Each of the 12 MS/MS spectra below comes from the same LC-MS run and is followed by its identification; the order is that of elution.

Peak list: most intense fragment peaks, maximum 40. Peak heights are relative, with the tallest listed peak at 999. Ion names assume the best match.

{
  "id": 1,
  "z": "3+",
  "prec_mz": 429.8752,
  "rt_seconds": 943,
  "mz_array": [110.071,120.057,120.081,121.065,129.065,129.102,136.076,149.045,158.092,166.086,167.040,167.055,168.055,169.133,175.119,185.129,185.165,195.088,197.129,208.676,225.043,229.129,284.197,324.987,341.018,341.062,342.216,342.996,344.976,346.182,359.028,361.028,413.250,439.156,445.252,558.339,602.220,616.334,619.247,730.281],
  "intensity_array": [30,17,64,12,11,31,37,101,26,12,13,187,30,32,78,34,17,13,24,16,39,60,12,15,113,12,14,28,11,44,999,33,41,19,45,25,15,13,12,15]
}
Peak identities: 175.119 -> y1, 346.182 -> y3, 445.252 -> y4, 558.339 -> y5, 195.088 -> b2, 439.156 -> b4, 602.220 -> b5, 730.281 -> b6, 158.092 -> y1-NH3, 110.071 -> immonium H, 136.076 -> immonium Y
ID: GHEDYQLVGNR, 0.90
Mods: none
Error: +2.6 ppm
Explained intensity: 15%
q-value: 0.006
Neutral mass: 1286.604 Da

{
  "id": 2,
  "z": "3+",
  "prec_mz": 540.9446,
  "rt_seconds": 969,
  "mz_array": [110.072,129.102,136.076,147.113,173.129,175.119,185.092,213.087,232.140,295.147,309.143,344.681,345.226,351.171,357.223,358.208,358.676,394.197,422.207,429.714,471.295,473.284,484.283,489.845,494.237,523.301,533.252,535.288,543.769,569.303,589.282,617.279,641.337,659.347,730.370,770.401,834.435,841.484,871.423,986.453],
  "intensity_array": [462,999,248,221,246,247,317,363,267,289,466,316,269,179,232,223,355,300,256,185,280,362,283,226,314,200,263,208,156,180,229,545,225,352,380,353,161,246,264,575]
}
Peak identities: 147.113 -> y1, 351.171 -> y3, 422.207 -> y4, 535.288 -> y5, 834.435 -> y8, 617.279 -> b6, 309.143 -> b6(2+), 358.676 -> b7(2+), 394.197 -> b8(2+), 429.714 -> b9(2+), 494.237 -> b10(2+), 543.769 -> b11(2+), 358.208 -> y4-CH4SO, 471.295 -> y5-CH4SO, 841.484 -> y9-CH4SO, 129.102 -> a2, 589.282 -> a6, 110.072 -> immonium H
ID: GVHEGHVAAEVIAGM[+15.9949]K, 0.99
Mods: oxidation on M15
Error: +1.8 ppm
Explained intensity: 47%
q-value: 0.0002
Neutral mass: 1619.812 Da

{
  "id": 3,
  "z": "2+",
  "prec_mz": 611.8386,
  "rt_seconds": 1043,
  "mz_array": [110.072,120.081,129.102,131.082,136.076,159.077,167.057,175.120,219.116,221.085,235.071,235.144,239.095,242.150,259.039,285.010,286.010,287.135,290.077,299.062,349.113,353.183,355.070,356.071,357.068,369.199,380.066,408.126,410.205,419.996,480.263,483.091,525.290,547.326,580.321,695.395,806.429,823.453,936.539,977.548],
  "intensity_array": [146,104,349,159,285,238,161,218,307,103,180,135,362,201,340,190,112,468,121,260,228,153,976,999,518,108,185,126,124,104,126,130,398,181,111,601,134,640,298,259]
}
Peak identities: 175.120 -> y1, 369.199 -> y3, 525.290 -> y5, 695.395 -> y7, 823.453 -> y8, 936.539 -> y9, 159.077 -> b2, 287.135 -> b3, 806.429 -> y8-NH3, 131.082 -> a2, 110.072 -> immonium H
ID: SAQIQGIGVGHR, 0.99
Mods: none
Error: +3.9 ppm
Explained intensity: 31%
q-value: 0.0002
Neutral mass: 1221.663 Da

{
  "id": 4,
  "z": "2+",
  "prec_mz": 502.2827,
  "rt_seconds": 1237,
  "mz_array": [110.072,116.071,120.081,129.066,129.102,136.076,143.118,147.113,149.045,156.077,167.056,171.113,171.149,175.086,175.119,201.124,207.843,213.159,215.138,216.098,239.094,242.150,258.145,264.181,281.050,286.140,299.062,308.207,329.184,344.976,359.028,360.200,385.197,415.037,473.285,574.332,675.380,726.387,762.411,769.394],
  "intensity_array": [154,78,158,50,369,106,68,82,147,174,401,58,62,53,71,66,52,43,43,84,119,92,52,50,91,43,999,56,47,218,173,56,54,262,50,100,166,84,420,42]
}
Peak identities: 175.119 -> y1, 360.200 -> y3, 473.285 -> y4, 574.332 -> y5, 675.380 -> y6, 762.411 -> y7, 129.066 -> b2, 242.150 -> b3, 329.184 -> b4
ID: AGISTTLNAR, 0.99
Mods: none
Error: +5.0 ppm
Explained intensity: 19%
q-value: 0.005
Neutral mass: 1002.551 Da

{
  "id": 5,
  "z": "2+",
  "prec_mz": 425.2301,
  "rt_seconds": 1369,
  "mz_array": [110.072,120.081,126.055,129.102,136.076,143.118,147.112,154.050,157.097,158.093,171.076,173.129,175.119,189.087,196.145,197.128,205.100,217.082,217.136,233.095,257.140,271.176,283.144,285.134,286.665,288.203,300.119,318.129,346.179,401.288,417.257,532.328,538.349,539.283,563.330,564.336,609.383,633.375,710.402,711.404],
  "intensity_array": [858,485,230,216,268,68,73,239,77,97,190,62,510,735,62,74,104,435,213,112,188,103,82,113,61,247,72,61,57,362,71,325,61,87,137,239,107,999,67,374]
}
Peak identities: 175.119 -> y1, 288.203 -> y2, 401.288 -> y3, 532.328 -> y4, 633.375 -> y5, 217.082 -> b2, 318.129 -> b3, 158.093 -> y1-NH3, 271.176 -> y2-NH3, 300.119 -> b3-H2O, 189.087 -> a2, 205.100 -> int TM-CO, 233.095 -> int TM, 346.179 -> int TMI
ID: SETMILR, 0.98
Mods: none
Error: +3.6 ppm
Explained intensity: 47%
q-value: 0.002
Neutral mass: 848.446 Da

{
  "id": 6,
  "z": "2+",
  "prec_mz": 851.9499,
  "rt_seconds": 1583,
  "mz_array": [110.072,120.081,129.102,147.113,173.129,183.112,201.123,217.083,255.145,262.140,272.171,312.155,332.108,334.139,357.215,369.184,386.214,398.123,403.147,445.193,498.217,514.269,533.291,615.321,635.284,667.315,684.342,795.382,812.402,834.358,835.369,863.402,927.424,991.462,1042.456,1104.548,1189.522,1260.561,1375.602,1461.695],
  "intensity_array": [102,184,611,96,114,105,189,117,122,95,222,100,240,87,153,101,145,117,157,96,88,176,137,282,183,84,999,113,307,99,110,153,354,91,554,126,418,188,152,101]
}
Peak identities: 147.113 -> y1, 262.140 -> y2, 533.291 -> y5, 863.402 -> y8, 991.462 -> y9, 1104.548 -> y10, 1461.695 -> y13, 357.215 -> b3, 129.102 -> y1-H2O
ID: LKDLEIQSQDGTLDK, 0.90
Mods: none
Error: +4.0 ppm
Explained intensity: 20%
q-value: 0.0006
Neutral mass: 1701.885 Da

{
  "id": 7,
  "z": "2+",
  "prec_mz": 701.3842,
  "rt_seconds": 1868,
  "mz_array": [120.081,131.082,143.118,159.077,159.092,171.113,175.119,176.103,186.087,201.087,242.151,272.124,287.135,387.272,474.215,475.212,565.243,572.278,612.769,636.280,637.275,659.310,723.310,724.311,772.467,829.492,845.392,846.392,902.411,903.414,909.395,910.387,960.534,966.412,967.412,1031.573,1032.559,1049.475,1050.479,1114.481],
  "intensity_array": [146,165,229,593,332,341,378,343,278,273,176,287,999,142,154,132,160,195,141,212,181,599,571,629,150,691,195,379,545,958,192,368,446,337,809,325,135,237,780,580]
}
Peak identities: 175.119 -> y1, 387.272 -> y3, 772.467 -> y7, 829.492 -> y8, 960.534 -> y9, 1031.573 -> y10, 171.113 -> b2, 242.151 -> b3, 845.392 -> b9, 143.118 -> a2, 272.124 -> int AEA, 287.135 -> int SQA
ID: AVAEAMGSQAVIVR, 0.99
Mods: none
Error: +6.6 ppm
Explained intensity: 29%
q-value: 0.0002
Neutral mass: 1400.754 Da

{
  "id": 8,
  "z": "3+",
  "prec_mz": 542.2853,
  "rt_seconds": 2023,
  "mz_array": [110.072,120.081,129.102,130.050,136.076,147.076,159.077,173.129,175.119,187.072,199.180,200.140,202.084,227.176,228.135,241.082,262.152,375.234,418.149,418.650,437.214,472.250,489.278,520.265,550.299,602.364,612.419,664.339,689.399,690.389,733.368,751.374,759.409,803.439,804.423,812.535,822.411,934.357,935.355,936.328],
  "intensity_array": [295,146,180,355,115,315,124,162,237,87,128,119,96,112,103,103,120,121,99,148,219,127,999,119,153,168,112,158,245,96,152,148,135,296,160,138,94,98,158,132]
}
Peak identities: 175.119 -> y1, 262.152 -> y2, 375.234 -> y3, 489.278 -> y4, 602.364 -> y5, 689.399 -> y6, 803.439 -> y7, 187.072 -> b2, 437.214 -> b4, 550.299 -> b5, 664.339 -> b6, 751.374 -> b7, 822.411 -> b8, 472.250 -> y4-NH3, 733.368 -> b7-H2O, 159.077 -> a2, 200.140 -> int LN-CO, 202.084 -> int NS, 228.135 -> int LN, 110.072 -> immonium H
ID: DALHLNSANSINISR, 0.99
Mods: none
Error: +0.7 ppm
Explained intensity: 57%
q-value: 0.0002
Neutral mass: 1623.834 Da

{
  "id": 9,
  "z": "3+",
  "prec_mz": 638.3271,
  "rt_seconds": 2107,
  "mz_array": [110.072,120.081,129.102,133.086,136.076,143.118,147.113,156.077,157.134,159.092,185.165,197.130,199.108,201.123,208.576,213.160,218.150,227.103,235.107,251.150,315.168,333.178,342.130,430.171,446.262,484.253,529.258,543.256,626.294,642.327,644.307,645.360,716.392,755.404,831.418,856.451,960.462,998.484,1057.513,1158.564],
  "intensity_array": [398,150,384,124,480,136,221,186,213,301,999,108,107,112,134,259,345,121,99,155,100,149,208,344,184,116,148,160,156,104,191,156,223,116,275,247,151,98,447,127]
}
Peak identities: 147.113 -> y1, 218.150 -> y2, 333.178 -> y3, 446.262 -> y4, 645.360 -> y6, 716.392 -> y7, 831.418 -> y8, 960.462 -> y9, 1057.513 -> y10, 529.258 -> y10(2+), 1158.564 -> y11, 213.160 -> b2, 642.327 -> b5, 755.404 -> b6, 856.451 -> b7, 129.102 -> y1-H2O, 201.123 -> y2-NH3, 315.168 -> y3-H2O, 185.165 -> a2, 199.108 -> int TP, 227.103 -> int PE, 251.150 -> int HL, 342.130 -> int PED, 430.171 -> int YEH, 543.256 -> int IYEH, 110.072 -> immonium H, 136.076 -> immonium Y
ID: VIYEHLTPEDAAQLDAK, 0.99
Mods: none
Error: +0.9 ppm
Explained intensity: 77%
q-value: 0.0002
Neutral mass: 1911.959 Da

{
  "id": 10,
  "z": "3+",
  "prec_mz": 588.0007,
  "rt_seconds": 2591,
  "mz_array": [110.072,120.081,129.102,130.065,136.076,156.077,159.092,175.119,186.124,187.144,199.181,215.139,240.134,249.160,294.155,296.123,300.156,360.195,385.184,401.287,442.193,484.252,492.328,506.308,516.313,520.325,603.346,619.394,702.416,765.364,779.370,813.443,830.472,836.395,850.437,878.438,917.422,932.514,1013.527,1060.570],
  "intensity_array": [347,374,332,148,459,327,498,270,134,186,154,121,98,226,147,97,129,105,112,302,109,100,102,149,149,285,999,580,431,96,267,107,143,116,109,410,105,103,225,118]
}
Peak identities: 175.119 -> y1, 401.287 -> y3, 516.313 -> y4, 603.346 -> y5, 702.416 -> y6, 830.472 -> y7, 520.325 -> b5, 619.394 -> b6, 932.514 -> b9, 1060.570 -> b10, 813.443 -> y7-NH3, 199.181 -> a2, 492.328 -> a5, 294.155 -> int GHV, 442.193 -> int PSEQ, 110.072 -> immonium H
ID: LIGHVVPSEQVSDILR, 0.99
Mods: none
Error: +1.0 ppm
Explained intensity: 47%
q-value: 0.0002
Neutral mass: 1760.980 Da

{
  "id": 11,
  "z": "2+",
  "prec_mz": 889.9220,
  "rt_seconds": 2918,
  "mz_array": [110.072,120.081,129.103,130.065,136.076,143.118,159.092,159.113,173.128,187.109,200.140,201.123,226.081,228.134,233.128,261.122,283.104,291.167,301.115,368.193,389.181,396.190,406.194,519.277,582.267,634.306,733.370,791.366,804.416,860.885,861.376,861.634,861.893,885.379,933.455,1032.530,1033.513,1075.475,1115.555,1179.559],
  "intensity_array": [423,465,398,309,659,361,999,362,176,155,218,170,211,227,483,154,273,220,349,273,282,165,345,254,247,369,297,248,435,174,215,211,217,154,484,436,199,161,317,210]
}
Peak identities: 291.167 -> y3, 406.194 -> y4, 519.277 -> y5, 634.306 -> y6, 733.370 -> y7, 804.416 -> y8, 933.455 -> y9, 1032.530 -> y10, 1179.559 -> y11, 301.115 -> b3, 129.103 -> y1-H2O, 187.109 -> y2-NH3, 1115.555 -> y11-CH4SO, 226.081 -> b2-H2O, 283.104 -> b3-H2O, 396.190 -> b4-H2O, 582.267 -> b5-H2O, 159.092 -> immonium W
ID: ENGLWM[+15.9949]VEAVDIDSGK, 0.99
Mods: oxidation on M6
Error: +5.7 ppm
Explained intensity: 50%
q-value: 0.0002
Neutral mass: 1777.829 Da

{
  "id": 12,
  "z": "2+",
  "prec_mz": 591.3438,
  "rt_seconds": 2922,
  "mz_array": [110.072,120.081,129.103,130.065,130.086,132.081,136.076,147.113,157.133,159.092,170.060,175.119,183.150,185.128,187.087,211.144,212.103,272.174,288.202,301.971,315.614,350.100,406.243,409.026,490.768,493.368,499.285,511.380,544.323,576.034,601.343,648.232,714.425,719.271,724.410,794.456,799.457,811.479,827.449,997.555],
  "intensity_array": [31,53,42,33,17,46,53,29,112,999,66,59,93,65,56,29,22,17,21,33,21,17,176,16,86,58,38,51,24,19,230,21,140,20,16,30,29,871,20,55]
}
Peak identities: 175.119 -> y1, 288.202 -> y2, 544.323 -> y4, 601.343 -> y5, 714.425 -> y6, 811.479 -> y7, 406.243 -> y7(2+), 997.555 -> y8, 499.285 -> y8(2+), 185.128 -> b2, 794.456 -> y7-NH3, 490.768 -> y8-NH3(2+), 157.133 -> a2, 183.150 -> int PL-CO, 211.144 -> int PL, 159.092 -> immonium W
ID: ALWPLGQQLR, 0.99
Mods: none
Error: +1.2 ppm
Explained intensity: 79%
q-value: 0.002
Neutral mass: 1180.673 Da

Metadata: Proteins were proteolysed with trypsin. Spectra from Q Exactive, fragmentation method HCD.